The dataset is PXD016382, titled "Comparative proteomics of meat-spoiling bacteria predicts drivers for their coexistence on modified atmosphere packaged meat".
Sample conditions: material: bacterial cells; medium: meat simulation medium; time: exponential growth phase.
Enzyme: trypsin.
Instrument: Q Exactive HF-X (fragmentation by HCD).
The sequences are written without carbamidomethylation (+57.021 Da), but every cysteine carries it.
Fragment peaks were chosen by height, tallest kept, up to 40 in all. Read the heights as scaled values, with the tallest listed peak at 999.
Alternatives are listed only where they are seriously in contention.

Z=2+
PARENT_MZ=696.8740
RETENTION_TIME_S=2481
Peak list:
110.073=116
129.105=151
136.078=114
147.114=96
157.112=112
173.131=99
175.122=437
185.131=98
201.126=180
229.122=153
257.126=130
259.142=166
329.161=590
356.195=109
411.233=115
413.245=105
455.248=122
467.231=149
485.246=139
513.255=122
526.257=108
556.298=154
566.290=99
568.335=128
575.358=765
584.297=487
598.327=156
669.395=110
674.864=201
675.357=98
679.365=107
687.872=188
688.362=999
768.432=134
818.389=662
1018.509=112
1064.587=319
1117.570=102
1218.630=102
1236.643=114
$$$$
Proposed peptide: RGDQVFDVTVTR, probability 99%
Modified residues: none | Formula: C59H97N19O20 | Theoretical neutral mass: 1391.7157 Da | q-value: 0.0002 | Protein's organism: Carnobacterium maltaromaticum | Stretches of unproven order: G2-D3, Q4-D7, V8-T9
Annotation: p-NH3^2 (688.362), y5 (575.358), b7 (818.389), b3 (329.161), y1 (175.122), y9 (1064.587), p-H2O^2 (687.872), VT internal (201.126), y2-NH3 (259.142), y11 (1236.643), y1-H2O (157.112), b9 (1018.509), b11 (1218.630), b10 (1117.570), VT-CO internal (173.131)